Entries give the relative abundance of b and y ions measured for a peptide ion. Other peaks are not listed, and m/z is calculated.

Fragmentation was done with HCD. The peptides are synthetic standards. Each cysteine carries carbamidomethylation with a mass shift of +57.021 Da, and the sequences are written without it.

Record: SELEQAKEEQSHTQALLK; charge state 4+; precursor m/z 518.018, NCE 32
- Peak: 147.113, Intensity: 28 "y1"
- Peak: 217.082, Intensity: 61 "b2"
- Peak: 260.197, Intensity: 16 "y2"
- Peak: 330.166, Intensity: 2 "b3"
- Peak: 373.281, Intensity: 2 "y3"
- Peak: 405.745, Intensity: 8 "y7^2+"
- Peak: 444.318, Intensity: 5 "y4"
- Peak: 449.261, Intensity: 5 "y8^2+"
- Peak: 494.935, Intensity: 1 "y13^3+"
- Peak: 537.621, Intensity: 12 "y14^3+"
- Peak: 572.377, Intensity: 2 "y5"
- Peak: 577.812, Intensity: 2 "y10^2+"
- Peak: 580.636, Intensity: 24 "y15^3+"
- Peak: 618.330, Intensity: 100 "y16^3+"
- Peak: 642.333, Intensity: 15 "y11^2+"
- Peak: 661.344, Intensity: 14 "y17^3+"
- Peak: 673.424, Intensity: 18 "y6"
- Peak: 706.381, Intensity: 20 "y12^2+"
- Peak: 741.899, Intensity: 35 "y13^2+"
- Peak: 805.928, Intensity: 20 "y14^2+"
- Peak: 810.483, Intensity: 7 "y7"
- Peak: 848.892, Intensity: 6 "b15^2+"
- Peak: 870.450, Intensity: 9 "y15^2+"
- Peak: 897.515, Intensity: 6 "y8"

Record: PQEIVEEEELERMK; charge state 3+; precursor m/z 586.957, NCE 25
- Peak: 226.119, Intensity: 33 "b2"
- Peak: 355.161, Intensity: 11 "b3"
- Peak: 468.245, Intensity: 11 "b4"
- Peak: 563.297, Intensity: 11 "y4"
- Peak: 567.314, Intensity: 11 "b5"
- Peak: 646.314, Intensity: 11 "y10^2+"
- Peak: 676.381, Intensity: 11 "y5"
- Peak: 702.856, Intensity: 22 "y11^2+"
- Peak: 767.377, Intensity: 100 "y12^2+"
- Peak: 805.424, Intensity: 11 "y6"
- Peak: 831.406, Intensity: 44 "y13^2+"

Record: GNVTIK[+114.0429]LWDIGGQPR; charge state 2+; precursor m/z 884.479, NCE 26
- Peak: 172.072, Intensity: 14 "b2"
- Peak: 175.119, Intensity: 2 "y1"
- Peak: 271.140, Intensity: 14 "b3"
- Peak: 272.172, Intensity: 33 "y2"
- Peak: 372.188, Intensity: 27 "b4"
- Peak: 400.230, Intensity: 4 "y3"
- Peak: 485.272, Intensity: 17 "b5"
- Peak: 514.273, Intensity: 54 "y5"
- Peak: 627.357, Intensity: 37 "y6"
- Peak: 642.346, Intensity: 17 "y10^2+"
- Peak: 698.888, Intensity: 17 "y11^2+"
- Peak: 727.410, Intensity: 25 "b6"
- Peak: 742.384, Intensity: 53 "y7"
- Peak: 749.412, Intensity: 30 "y12^2+"
- Peak: 798.946, Intensity: 9 "y13^2+"
- Peak: 840.494, Intensity: 27 "b7"
- Peak: 855.968, Intensity: 5 "y14^2+"
- Peak: 928.464, Intensity: 100 "y8"
- Peak: 1026.573, Intensity: 13 "b8"
- Peak: 1041.548, Intensity: 77 "y9"
- Peak: 1141.600, Intensity: 9 "b9"
- Peak: 1254.684, Intensity: 14 "b10"
- Peak: 1283.686, Intensity: 72 "y10"
- Peak: 1311.706, Intensity: 3 "b11"
- Peak: 1368.727, Intensity: 1 "b12"
- Peak: 1396.770, Intensity: 15 "y11"
- Peak: 1496.786, Intensity: 7 "b13"
- Peak: 1497.817, Intensity: 17 "y12"

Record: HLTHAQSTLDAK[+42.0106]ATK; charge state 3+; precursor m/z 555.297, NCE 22
- Peak: 147.113, Intensity: 14 "y1"
- Peak: 245.132, Intensity: 5 "b4^2+"
- Peak: 248.160, Intensity: 4 "y2"
- Peak: 251.150, Intensity: 15 "b2"
- Peak: 280.651, Intensity: 9 "b5^2+"
- Peak: 319.198, Intensity: 7 "y3"
- Peak: 344.680, Intensity: 100 "b6^2+"
- Peak: 388.196, Intensity: 41 "b7^2+"
- Peak: 438.720, Intensity: 48 "b8^2+"
- Peak: 489.257, Intensity: 17 "b4"
- Peak: 495.262, Intensity: 38 "b9^2+"
- Peak: 552.775, Intensity: 60 "b10^2+"
- Peak: 560.294, Intensity: 12 "b5"
- Peak: 560.340, Intensity: 18 "y5"
- Peak: 588.317, Intensity: 21 "y11^2+"
- Peak: 673.347, Intensity: 14 "b12^2+"
- Peak: 675.367, Intensity: 61 "y6"
- Peak: 688.353, Intensity: 7 "b6"
- Peak: 707.370, Intensity: 36 "y13^2+"
- Peak: 708.865, Intensity: 18 "b13^2+"
- Peak: 759.389, Intensity: 16 "b14^2+"
- Peak: 763.912, Intensity: 35 "y14^2+"
- Peak: 788.451, Intensity: 50 "y7"
- Peak: 876.432, Intensity: 4 "b8"
- Peak: 889.499, Intensity: 26 "y8"
- Peak: 976.531, Intensity: 60 "y9"
- Peak: 1104.589, Intensity: 5 "y10"

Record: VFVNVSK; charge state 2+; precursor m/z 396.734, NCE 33
- Peak: 147.113, Intensity: 23 "y1"
- Peak: 234.145, Intensity: 93 "y2"
- Peak: 247.144, Intensity: 47 "b2"
- Peak: 333.213, Intensity: 45 "y3"
- Peak: 347.200, Intensity: 1 "y6^2+"
- Peak: 447.256, Intensity: 61 "y4"
- Peak: 460.255, Intensity: 11 "b4"
- Peak: 546.325, Intensity: 100 "y5"
- Peak: 693.393, Intensity: 63 "y6"

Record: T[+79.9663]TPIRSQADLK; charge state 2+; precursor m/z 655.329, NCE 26
- Peak: 147.113, Intensity: 17 "y1"
- Peak: 260.197, Intensity: 64 "y2"
- Peak: 283.069, Intensity: 2 "b2"
- Peak: 375.224, Intensity: 3 "y3"
- Peak: 446.261, Intensity: 2 "y4"
- Peak: 514.298, Intensity: 100 "y9^2+"
- Peak: 525.734, Intensity: 3 "b9^2+"
- Peak: 564.822, Intensity: 1 "y10^2+"
- Peak: 582.276, Intensity: 2 "b10^2+"
- Peak: 649.307, Intensity: 2 "b5"
- Peak: 661.352, Intensity: 4 "y6"
- Peak: 817.453, Intensity: 3 "y7"
- Peak: 935.435, Intensity: 2 "b8"
- Peak: 1050.462, Intensity: 30 "b9"
- Peak: 1163.546, Intensity: 7 "b10"

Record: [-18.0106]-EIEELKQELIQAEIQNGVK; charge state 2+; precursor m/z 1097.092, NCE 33
- Peak: 147.113, Intensity: 18 "y1"
- Peak: 225.123, Intensity: 22 "b2"
- Peak: 246.181, Intensity: 6 "y2"
- Peak: 303.203, Intensity: 23 "y3"
- Peak: 354.166, Intensity: 75 "b3"
- Peak: 417.246, Intensity: 39 "y4"
- Peak: 483.209, Intensity: 100 "b4"
- Peak: 545.304, Intensity: 35 "y5"
- Peak: 547.790, Intensity: 1 "b9^2+"
- Peak: 596.293, Intensity: 26 "b5"
- Peak: 604.332, Intensity: 3 "b10^2+"
- Peak: 658.388, Intensity: 30 "y6"
- Peak: 668.361, Intensity: 4 "b11^2+"
- Peak: 703.880, Intensity: 5 "b12^2+"
- Peak: 724.388, Intensity: 4 "b6"
- Peak: 768.401, Intensity: 1 "b13^2+"
- Peak: 787.431, Intensity: 20 "y7"
- Peak: 799.449, Intensity: 14 "y14^2+"
- Peak: 852.446, Intensity: 27 "b7"
- Peak: 855.991, Intensity: 6 "y15^2+"
- Peak: 858.468, Intensity: 33 "y8"
- Peak: 920.512, Intensity: 4 "y16^2+"
- Peak: 981.489, Intensity: 25 "b8"
- Peak: 986.527, Intensity: 40 "y9"
- Peak: 1094.573, Intensity: 15 "b9"
- Peak: 1099.611, Intensity: 32 "y10"
- Peak: 1207.657, Intensity: 11 "b10"
- Peak: 1212.695, Intensity: 23 "y11"
- Peak: 1335.715, Intensity: 4 "b11"
- Peak: 1341.737, Intensity: 26 "y12"
- Peak: 1406.753, Intensity: 3 "b12"
- Peak: 1469.796, Intensity: 25 "y13"
- Peak: 1535.795, Intensity: 4 "b13"
- Peak: 1597.891, Intensity: 12 "y14"
- Peak: 1648.879, Intensity: 3 "b14"

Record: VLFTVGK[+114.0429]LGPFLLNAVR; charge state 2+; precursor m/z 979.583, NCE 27
- Peak: 175.119, Intensity: 11 "y1"
- Peak: 213.160, Intensity: 11 "b2"
- Peak: 360.228, Intensity: 15 "b3"
- Peak: 459.267, Intensity: 15 "y4"
- Peak: 461.276, Intensity: 15 "b4"
- Peak: 560.344, Intensity: 10 "b5"
- Peak: 572.352, Intensity: 11 "y5"
- Peak: 685.436, Intensity: 9 "y6"
- Peak: 699.914, Intensity: 14 "y12^2+"
- Peak: 749.449, Intensity: 8 "y13^2+"
- Peak: 799.972, Intensity: 21 "y14^2+"
- Peak: 859.504, Intensity: 23 "b7"
- Peak: 873.507, Intensity: 20 "y15^2+"
- Peak: 929.557, Intensity: 33 "y8"
- Peak: 930.049, Intensity: 9 "y16^2+"
- Peak: 972.588, Intensity: 35 "b8"
- Peak: 986.578, Intensity: 100 "y9"
- Peak: 1029.609, Intensity: 17 "b9"
- Peak: 1099.662, Intensity: 48 "y10"
- Peak: 1341.800, Intensity: 8 "y11"
- Peak: 1398.822, Intensity: 62 "y12"

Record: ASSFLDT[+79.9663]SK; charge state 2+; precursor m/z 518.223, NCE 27
- Peak: 147.113, Intensity: 7 "y1"
- Peak: 159.076, Intensity: 40 "b2"
- Peak: 234.145, Intensity: 9 "y2"
- Peak: 246.108, Intensity: 3 "b3"
- Peak: 322.139, Intensity: 5 "y5^2+"
- Peak: 393.177, Intensity: 3 "b4"
- Peak: 395.673, Intensity: 10 "y6^2+"
- Peak: 415.159, Intensity: 6 "y3"
- Peak: 439.189, Intensity: 11 "y7^2+"
- Peak: 482.705, Intensity: 6 "y8^2+"
- Peak: 506.261, Intensity: 3 "b5"
- Peak: 530.186, Intensity: 39 "y4"
- Peak: 643.270, Intensity: 100 "y5"
- Peak: 790.338, Intensity: 54 "y6"
- Peak: 877.370, Intensity: 84 "y7"
- Peak: 964.402, Intensity: 17 "y8"

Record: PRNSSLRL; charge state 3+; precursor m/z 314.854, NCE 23
- Peak: 132.102, Intensity: 4 "y1"
- Peak: 184.606, Intensity: 15 "b3^2+"
- Peak: 201.147, Intensity: 3 "y3^2+"
- Peak: 228.122, Intensity: 21 "b4^2+"
- Peak: 244.663, Intensity: 5 "y4^2+"
- Peak: 254.161, Intensity: 23 "b2"
- Peak: 271.638, Intensity: 7 "b5^2+"
- Peak: 288.203, Intensity: 49 "y2"
- Peak: 368.204, Intensity: 29 "b3"
- Peak: 401.287, Intensity: 100 "y3"
- Peak: 406.230, Intensity: 7 "b7^2+"
- Peak: 423.251, Intensity: 60 "y7^2+"
- Peak: 455.236, Intensity: 18 "b4"
- Peak: 488.319, Intensity: 60 "y4"
- Peak: 542.268, Intensity: 10 "b5"
- Peak: 575.351, Intensity: 13 "y5"
- Peak: 689.394, Intensity: 6 "y6"

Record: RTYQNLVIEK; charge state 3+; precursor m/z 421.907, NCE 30
- Peak: 147.113, Intensity: 63 "y1"
- Peak: 275.143, Intensity: 7 "b4^2+"
- Peak: 276.155, Intensity: 34 "y2"
- Peak: 389.239, Intensity: 46 "y3"
- Peak: 421.219, Intensity: 100 "b3"
- Peak: 438.240, Intensity: 31 "b7^2+"
- Peak: 488.308, Intensity: 38 "y4"
- Peak: 549.278, Intensity: 35 "b4"
- Peak: 601.392, Intensity: 10 "y5"
- Peak: 663.321, Intensity: 57 "b5"
- Peak: 715.435, Intensity: 8 "y6"
- Peak: 776.405, Intensity: 10 "b6"

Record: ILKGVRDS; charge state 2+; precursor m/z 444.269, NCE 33
- Peak: 227.175, Intensity: 7 "b2"
- Peak: 331.185, Intensity: 32 "y6^2+"
- Peak: 377.178, Intensity: 2 "y3"
- Peak: 387.727, Intensity: 18 "y7^2+"
- Peak: 476.246, Intensity: 5 "y4"
- Peak: 533.268, Intensity: 81 "y5"
- Peak: 661.363, Intensity: 100 "y6"
- Peak: 774.447, Intensity: 28 "y7"

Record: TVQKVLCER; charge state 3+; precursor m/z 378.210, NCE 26
- Peak: 175.119, Intensity: 19 "y1"
- Peak: 201.123, Intensity: 20 "b2"
- Peak: 304.162, Intensity: 8 "y2"
- Peak: 329.182, Intensity: 1 "b3"
- Peak: 402.723, Intensity: 22 "y6^2+"
- Peak: 464.192, Intensity: 57 "y3"
- Peak: 466.753, Intensity: 15 "y7^2+"
- Peak: 516.287, Intensity: 14 "y8^2+"
- Peak: 556.345, Intensity: 7 "b5"
- Peak: 577.276, Intensity: 85 "y4"
- Peak: 676.345, Intensity: 100 "y5"
- Peak: 804.440, Intensity: 23 "y6"

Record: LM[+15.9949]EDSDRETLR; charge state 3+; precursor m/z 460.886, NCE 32
- Peak: 175.119, Intensity: 27 "y1"
- Peak: 261.127, Intensity: 5 "b2"
- Peak: 288.203, Intensity: 2 "y2"
- Peak: 337.701, Intensity: 29 "y5^2+"
- Peak: 389.251, Intensity: 7 "y3"
- Peak: 395.214, Intensity: 5 "y6^2+"
- Peak: 438.730, Intensity: 60 "y7^2+"
- Peak: 496.244, Intensity: 29 "y8^2+"
- Peak: 518.293, Intensity: 11 "y4"
- Peak: 560.765, Intensity: 100 "y9^2+"
- Peak: 634.283, Intensity: 59 "y10^2+"